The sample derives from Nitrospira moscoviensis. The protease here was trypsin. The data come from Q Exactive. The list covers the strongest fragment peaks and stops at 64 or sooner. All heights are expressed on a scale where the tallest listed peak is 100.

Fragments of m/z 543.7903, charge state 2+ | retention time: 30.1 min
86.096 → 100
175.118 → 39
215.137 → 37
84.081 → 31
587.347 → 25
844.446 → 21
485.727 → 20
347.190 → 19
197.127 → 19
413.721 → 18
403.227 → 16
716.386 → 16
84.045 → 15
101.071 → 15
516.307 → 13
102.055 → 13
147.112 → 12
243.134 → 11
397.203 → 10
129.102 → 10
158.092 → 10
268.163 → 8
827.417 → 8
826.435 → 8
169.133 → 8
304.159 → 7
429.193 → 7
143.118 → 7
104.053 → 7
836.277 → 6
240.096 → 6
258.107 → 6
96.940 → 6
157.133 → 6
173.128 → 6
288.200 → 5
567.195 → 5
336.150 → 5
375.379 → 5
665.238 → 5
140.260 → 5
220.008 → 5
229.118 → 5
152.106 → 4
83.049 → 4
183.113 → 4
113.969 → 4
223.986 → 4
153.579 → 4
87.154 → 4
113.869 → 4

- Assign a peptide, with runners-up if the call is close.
  LEQEALVER (prob. 99%)

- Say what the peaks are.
  Imm-L/I at 86.096; y1 at 175.118; a2 at 215.137; y5 at 587.347; y7 at 844.446; y7-18^2 at 413.721; y3 at 403.227; y6 at 716.386; Imm-E-18 at 84.045; Imm-Q at 101.071; y4 at 516.307; Imm-E at 102.055; b2 at 243.134; y1-17 at 158.092; y7-17 at 827.417; y7-18 at 826.435; y2 at 304.159; int(EQ-18) at 240.096; int(EQ) at 258.107; int(VE) at 229.118

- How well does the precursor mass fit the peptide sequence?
  m/z (calc) = 543.7931; error = -5.2 ppm.

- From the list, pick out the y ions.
  y1, y2, y3, y4, y5, y6 and y7.

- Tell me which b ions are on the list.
  b2.